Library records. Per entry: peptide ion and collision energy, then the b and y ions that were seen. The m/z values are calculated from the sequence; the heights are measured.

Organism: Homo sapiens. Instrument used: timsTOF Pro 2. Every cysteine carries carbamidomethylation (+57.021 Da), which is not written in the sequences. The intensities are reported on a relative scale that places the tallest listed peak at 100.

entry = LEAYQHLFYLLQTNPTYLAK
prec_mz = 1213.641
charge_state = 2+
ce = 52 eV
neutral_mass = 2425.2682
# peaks
243.13;61.1 = b2
331.23;96.8 = y3
477.23;65.9 = b4
494.30;42.1 = y4
605.29;29.4 = b5
692.40;64.3 = y6
742.35;68.3 = b6
806.44;65.9 = y7
855.44;100.0 = b7
907.49;34.9 = y8
1002.50;36.5 = b8
1035.55;61.1 = y9
1148.63;56.3 = y10
1165.57;63.5 = b9
1278.65;52.4 = b10
1391.74;37.3 = b11
1424.78;14.3 = y12
1519.79;59.5 = b12
END

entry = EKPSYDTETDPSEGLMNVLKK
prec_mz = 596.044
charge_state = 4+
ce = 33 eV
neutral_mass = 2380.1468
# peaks
275.21;34.1 = y2
388.29;21.6 = y3
423.27;30.3 = y7^2+
442.23;22.6 = b4
451.78;18.2 = y8^2+
475.71;17.9 = b8^2+
487.36;18.8 = y4
559.82;21.2 = y10^2+
601.40;9.7 = y5
605.29;8.9 = b5
608.34;100.0 = y11^2+
632.27;15.5 = b11^2+
665.86;25.6 = y12^2+
716.38;31.9 = y13^2+
720.32;20.2 = b6
732.44;17.5 = y6
780.90;12.1 = y14^2+
821.37;5.2 = b7
845.53;10.9 = y7
888.94;16.1 = y16^2+
902.55;40.7 = y8
950.41;12.7 = b8
970.47;11.3 = y17^2+
1031.59;14.9 = y9
1051.46;17.5 = b9
1118.62;14.7 = y10
1166.48;5.0 = b10
1215.68;11.5 = y11
1330.70;12.1 = y12
END

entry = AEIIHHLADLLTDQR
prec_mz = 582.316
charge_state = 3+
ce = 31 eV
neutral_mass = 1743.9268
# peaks
303.18;100.0 = y2
314.17;55.2 = b3
351.19;45.2 = b6^2+
407.73;47.6 = b7^2+
418.20;10.3 = y3
427.26;32.5 = b4
443.25;35.7 = b8^2+
466.25;51.2 = y8^2+
500.76;32.2 = b9^2+
519.25;91.7 = y4
522.79;23.8 = y9^2+
557.31;52.0 = b10^2+
564.31;22.2 = b5
591.32;46.8 = y10^2+
613.85;42.5 = b11^2+
632.34;86.9 = y5
659.85;36.5 = y11^2+
701.37;85.3 = b6
716.39;78.2 = y12^2+
745.42;40.1 = y6
772.93;37.7 = y13^2+
814.46;23.0 = b7
860.45;72.2 = y7
885.49;36.1 = b8
931.48;38.9 = y8
1000.52;42.5 = b9
1044.57;17.5 = y9
1113.61;18.2 = b10
1181.63;14.3 = y10
END

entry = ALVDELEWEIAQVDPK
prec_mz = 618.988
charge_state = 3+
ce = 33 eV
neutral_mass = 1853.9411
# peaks
458.26;50.8 = y4
528.27;78.8 = b5
586.32;72.0 = y5
657.36;68.9 = y6
770.44;100.0 = y7
899.48;17.4 = y8
956.47;25.0 = b8
1085.52;61.4 = b9
END

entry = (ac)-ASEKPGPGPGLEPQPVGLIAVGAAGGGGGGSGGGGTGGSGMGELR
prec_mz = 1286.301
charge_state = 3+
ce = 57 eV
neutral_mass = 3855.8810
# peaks
330.13;74.7 = b3
458.22;46.4 = b4
474.27;60.3 = y4
605.31;30.7 = y5
612.30;38.0 = b6
662.33;39.8 = y6
668.80;36.1 = y16^2+
697.31;53.0 = y17^2+
742.87;51.8 = b15^2+
806.38;38.0 = y8
820.92;62.6 = b17^2+
863.40;30.1 = y9
863.43;28.3 = b9
877.46;100.0 = b18^2+
910.90;33.1 = y24^2+
960.43;48.8 = y25^2+
969.52;63.2 = b20^2+
1019.05;37.4 = b21^2+
1021.47;19.9 = y11
1052.50;48.8 = y27^2+
1078.49;30.1 = y12
1162.57;60.8 = b12
1175.62;48.2 = b26^2+
1192.54;24.1 = y14
1450.63;36.7 = y18
1507.66;17.5 = y19
1692.74;12.0 = y22
END

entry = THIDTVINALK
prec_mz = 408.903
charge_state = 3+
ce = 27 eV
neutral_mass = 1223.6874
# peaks
331.23;73.5 = y3
334.17;7.4 = b6^2+
352.20;85.1 = b3
445.28;52.9 = y4
467.22;63.6 = b4
558.36;44.6 = y5
568.27;100.0 = b5
667.34;83.4 = b6
END

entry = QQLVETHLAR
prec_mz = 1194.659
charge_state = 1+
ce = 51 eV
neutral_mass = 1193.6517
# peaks
370.21;80.2 = b3
597.35;33.5 = y5
598.32;35.9 = b5
726.39;100.0 = y6
836.43;29.3 = b7
949.51;12.6 = b8
1066.60;5.4 = y9
END

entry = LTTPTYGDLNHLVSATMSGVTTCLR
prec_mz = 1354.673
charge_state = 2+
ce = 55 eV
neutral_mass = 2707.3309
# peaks
549.28;53.5 = y4
650.33;100.0 = y5
806.42;46.5 = y7
849.40;48.5 = b8
1213.58;49.5 = b11
1382.68;49.5 = y13
1512.77;37.4 = b14
END

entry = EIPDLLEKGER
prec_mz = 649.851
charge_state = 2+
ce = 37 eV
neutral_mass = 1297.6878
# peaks
361.18;41.6 = y3
455.21;40.0 = b4
489.28;30.5 = y4
568.30;42.1 = b5
618.32;60.5 = y5
681.38;41.6 = b6
731.40;100.0 = y6
810.42;42.6 = b7
844.49;68.9 = y7
959.52;72.1 = y8
1056.57;81.1 = y9
1169.65;37.9 = y10
END

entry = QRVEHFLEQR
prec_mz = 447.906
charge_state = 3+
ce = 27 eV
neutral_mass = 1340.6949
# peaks
303.18;42.3 = y2
325.67;38.1 = b5^2+
346.69;47.7 = y5^2+
399.21;21.8 = b6^2+
415.22;54.8 = y6^2+
432.22;24.7 = y3
479.74;35.2 = y7^2+
513.28;100.0 = b4
545.30;89.1 = y4
584.30;44.4 = b9^2+
650.34;65.3 = b5
692.37;81.6 = y5
829.43;14.6 = y6
910.49;22.6 = b7
END

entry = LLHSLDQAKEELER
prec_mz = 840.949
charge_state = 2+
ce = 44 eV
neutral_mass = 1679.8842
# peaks
546.29;68.2 = y4
675.33;67.3 = y5
803.43;100.0 = y6
878.47;31.8 = b8
1002.52;43.9 = y8
1117.55;32.7 = y9
END